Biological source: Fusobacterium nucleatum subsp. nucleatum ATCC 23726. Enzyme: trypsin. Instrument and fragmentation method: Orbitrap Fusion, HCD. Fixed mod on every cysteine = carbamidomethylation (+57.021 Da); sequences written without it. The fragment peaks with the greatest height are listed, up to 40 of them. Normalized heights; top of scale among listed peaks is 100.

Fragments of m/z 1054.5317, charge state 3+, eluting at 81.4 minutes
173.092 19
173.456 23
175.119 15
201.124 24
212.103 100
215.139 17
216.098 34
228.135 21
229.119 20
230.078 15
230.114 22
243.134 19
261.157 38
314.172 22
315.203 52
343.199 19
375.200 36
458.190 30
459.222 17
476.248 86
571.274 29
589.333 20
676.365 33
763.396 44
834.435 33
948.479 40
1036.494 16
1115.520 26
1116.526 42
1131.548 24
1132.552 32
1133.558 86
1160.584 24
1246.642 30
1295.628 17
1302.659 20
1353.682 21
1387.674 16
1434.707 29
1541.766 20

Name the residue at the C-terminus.
Lysine, i.e. K.

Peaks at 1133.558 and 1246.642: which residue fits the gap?
The difference is 113.084, which corresponds to leucine or isoleucine (L/I), residue mass 113.084.

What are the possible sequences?
ATGINTGNININSKESIGMLGQNASSITNNK
Posterior probability: 99%

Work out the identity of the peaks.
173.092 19 b2
173.456 23 unassigned
175.119 15 unassigned
201.124 24 int SI
212.103 100 b3-H2O
215.139 17 int IT
216.098 34 int NT
228.135 21 int IN
229.119 20 unassigned
230.078 15 unassigned
230.114 22 b3
243.134 19 unassigned
261.157 38 y2
314.172 22 unassigned
315.203 52 a4
343.199 19 b4
375.200 36 y3
458.190 30 unassigned
459.222 17 y4-NH3
476.248 86 y4
571.274 29 unassigned
589.333 20 y5
676.365 33 y6
763.396 44 y7
834.435 33 y8
948.479 40 y9
1036.494 16 unassigned
1115.520 26 unassigned
1116.526 42 y11-NH3
1131.548 24 unassigned
1132.552 32 unassigned
1133.558 86 y11
1160.584 24 y22++
1246.642 30 y12
1295.628 17 unassigned
1302.659 20 y25++
1353.682 21 unassigned
1387.674 16 unassigned
1434.707 29 y14
1541.766 20 unassigned